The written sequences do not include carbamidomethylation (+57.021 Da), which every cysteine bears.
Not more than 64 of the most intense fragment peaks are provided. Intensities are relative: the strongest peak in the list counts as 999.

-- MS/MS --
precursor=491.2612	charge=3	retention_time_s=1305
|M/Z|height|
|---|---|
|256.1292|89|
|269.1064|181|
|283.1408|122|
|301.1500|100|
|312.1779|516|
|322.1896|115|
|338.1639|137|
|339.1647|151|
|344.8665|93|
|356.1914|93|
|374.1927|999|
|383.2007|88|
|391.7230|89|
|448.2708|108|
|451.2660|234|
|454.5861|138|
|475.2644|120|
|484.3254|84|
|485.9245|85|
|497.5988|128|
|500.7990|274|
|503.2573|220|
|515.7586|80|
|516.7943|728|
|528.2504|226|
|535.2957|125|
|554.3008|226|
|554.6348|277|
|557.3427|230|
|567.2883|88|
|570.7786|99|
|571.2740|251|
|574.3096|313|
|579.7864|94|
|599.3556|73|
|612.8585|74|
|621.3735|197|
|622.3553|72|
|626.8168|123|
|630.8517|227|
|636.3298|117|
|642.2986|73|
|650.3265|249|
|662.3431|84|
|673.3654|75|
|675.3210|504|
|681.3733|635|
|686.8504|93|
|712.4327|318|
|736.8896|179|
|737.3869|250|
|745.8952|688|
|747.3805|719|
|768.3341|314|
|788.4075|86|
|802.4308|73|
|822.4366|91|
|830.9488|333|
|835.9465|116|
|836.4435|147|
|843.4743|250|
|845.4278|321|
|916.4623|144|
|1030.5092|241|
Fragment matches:
312.1779 → y2 +HR
528.2504 → y4 +TD
675.3210 → y5 +F
338.1639 → y5++
788.4075 → y6 +I
845.4278 → y7 +G
916.4623 → y8 +A
1030.5092 → y9 +N
515.7586 → y9++
579.7864 → y10++ +Q
636.3298 → y11++ +L
686.8504 → y12++ +T
570.7786 → y10-H2O++
571.2740 → y10-NH3++
356.1914 → internal LQN
Candidate sequences:
#1 VTLQNAGIFTDHR 0.99
Modified residues: none; Monoisotopic mass: 1470.7579 Da; Intensity explained: 22%; From protein: DnaJ domain protein (MXAN_6013, Q1CZM5); Protein positions: 173-185; Taxon: Myxococcus xanthus; Precursor neutral mass: 1470.762 Da

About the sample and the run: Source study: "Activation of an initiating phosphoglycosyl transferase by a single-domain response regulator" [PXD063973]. Species sampled: Myxococcus xanthus DK 1622. Recorded for this sample: strain: DK1622 background; material: cells. The digest was prepared with trypsin. Spectra were recorded on Orbitrap Exploris 480 using HCD fragmentation.